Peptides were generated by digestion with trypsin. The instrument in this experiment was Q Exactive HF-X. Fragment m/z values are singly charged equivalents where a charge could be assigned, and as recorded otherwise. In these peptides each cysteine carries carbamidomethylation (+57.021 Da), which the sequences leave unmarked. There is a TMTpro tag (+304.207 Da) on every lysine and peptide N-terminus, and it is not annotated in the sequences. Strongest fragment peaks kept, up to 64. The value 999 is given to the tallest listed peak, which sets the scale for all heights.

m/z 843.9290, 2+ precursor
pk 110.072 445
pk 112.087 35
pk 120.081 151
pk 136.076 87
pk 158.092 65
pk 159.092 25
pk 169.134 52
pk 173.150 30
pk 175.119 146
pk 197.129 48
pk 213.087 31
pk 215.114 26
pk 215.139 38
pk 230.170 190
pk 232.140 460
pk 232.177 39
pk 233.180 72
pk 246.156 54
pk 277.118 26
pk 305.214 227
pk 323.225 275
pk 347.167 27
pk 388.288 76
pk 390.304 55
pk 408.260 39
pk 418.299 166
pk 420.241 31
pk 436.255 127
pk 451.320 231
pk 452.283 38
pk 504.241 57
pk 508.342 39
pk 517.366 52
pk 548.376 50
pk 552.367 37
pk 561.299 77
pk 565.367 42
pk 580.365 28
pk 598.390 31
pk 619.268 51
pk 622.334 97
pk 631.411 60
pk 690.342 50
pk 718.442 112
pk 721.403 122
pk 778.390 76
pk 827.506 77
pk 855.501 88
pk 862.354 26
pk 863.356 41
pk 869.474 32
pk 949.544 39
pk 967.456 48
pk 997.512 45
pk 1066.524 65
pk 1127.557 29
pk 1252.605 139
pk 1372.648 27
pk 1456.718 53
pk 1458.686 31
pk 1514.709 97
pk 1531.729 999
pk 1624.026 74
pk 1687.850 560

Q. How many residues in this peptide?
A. The peptide is 11 residues long.

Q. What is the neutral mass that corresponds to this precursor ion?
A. From (m/z − 1.00728) × 2 we get 1685.843 Da.

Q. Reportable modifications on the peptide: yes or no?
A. Yes. On the peptide: deamidation on N9.

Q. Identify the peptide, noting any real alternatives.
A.
1. MWVFEETIN(+0.98)GR | 99%

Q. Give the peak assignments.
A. R-NH3 immonium (112.087) | F immonium (120.081) | y1-NH3 (158.092) | W immonium (159.092) | y1 (175.119) | y2-NH3 (215.114) | y2 (232.140) | whole tag (305.214) | y3 (347.167) | a1 (408.260) | b1 (436.255) | y5 (561.299) | b2 (622.334) | y6 (690.342) | b3 (721.403) | b5 (997.512)

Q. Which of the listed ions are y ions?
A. y1, y2, y3, y5 and y6.